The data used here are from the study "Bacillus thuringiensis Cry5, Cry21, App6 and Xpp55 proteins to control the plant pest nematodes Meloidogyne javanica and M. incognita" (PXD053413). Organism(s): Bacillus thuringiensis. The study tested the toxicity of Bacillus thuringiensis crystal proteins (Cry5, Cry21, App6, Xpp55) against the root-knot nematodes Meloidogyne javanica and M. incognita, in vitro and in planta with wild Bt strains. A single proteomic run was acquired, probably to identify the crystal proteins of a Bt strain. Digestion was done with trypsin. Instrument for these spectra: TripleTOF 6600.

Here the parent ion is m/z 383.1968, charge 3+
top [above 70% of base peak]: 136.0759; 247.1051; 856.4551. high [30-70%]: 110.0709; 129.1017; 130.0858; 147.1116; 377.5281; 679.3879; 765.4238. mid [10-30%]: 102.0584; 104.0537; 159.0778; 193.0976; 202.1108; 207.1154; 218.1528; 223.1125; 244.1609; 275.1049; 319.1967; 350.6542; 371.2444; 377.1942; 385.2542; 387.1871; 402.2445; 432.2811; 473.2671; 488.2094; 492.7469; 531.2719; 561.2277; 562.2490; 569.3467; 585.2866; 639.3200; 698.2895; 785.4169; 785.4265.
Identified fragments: H immonium (110.0709), y1-H2O (129.1017), y1-NH3 (130.0858), Y immonium (136.0759), y1 (147.1116), AS internal (159.0778), y2 (218.1528), b2-NH3 (275.1049), y3 (319.1967), prec-H2O^3 (377.1942), prec-NH3^3 (377.5281), y4 (432.2811), b5-H2O (561.2277), y5 (569.3467), b6-H2O (698.2895), y7 (785.4169), y8 (856.4551)
Best match: QYASEHLTAK
Estimated confidence: 99%
Share of listed intensity explained: 53% | Bonds covered: 7 of 9 | Organism: Bacillus thuringiensis | Measured neutral mass: 1146.569 Da